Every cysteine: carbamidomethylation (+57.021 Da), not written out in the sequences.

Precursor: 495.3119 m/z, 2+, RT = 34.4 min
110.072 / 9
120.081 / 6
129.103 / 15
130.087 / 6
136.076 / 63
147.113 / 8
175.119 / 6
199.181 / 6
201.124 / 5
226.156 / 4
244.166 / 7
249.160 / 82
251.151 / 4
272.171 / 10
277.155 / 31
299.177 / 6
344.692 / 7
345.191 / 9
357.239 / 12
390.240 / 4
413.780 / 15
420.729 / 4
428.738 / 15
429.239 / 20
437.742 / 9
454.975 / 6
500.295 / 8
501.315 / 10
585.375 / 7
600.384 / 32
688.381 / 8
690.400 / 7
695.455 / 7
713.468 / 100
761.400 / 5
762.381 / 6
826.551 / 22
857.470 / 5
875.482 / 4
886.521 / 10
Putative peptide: YLLVRTPK
Confidence: near certain
Modifications: none | Elemental formula: C47H80N12O11 | Calculated monoisotopic mass: 988.6070 Da | Organism: Homo sapiens | Precursor neutral mass: 988.609 Da | Order taken from the database: R5-T6
Assigned peaks: 129.10 (y1-H2O) | 130.09 (y1-NH3) | 136.08 (imm Y) | 147.11 (y1) | 226.16 (y2-H2O) | 244.17 (y2) | 249.16 (a2) | 277.16 (b2) | 357.24 (y6^2) | 390.24 (b3) | 413.78 (y7^2) | 501.32 (y4) | 600.38 (y5) | 695.46 (y6-H2O) | 713.47 (y6) | 826.55 (y7)

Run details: This sample is of Homo sapiens origin. The sample was digested using trypsin. The fragmentation method was HCD.